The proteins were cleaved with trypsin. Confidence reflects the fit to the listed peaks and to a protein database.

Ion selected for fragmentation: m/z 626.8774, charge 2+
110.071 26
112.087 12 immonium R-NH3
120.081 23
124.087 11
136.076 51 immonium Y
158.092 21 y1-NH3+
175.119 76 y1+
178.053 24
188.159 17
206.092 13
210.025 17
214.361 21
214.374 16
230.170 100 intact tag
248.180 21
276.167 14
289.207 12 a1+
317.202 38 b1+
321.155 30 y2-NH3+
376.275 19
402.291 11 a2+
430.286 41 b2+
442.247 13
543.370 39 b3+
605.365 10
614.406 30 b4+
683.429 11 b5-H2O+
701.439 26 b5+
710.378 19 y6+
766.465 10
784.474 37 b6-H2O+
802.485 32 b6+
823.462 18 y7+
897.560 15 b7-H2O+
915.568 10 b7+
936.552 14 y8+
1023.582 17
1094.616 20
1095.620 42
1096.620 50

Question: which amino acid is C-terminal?
The residue is arginine (R).

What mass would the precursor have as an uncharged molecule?
It comes to 1251.740 Da, via (m/z − 1.00728) × 2.

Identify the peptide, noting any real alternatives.
(+229.16)-SLIASTLYR
P(correct): 0.99

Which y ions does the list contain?
y1, y6, y7 and y8.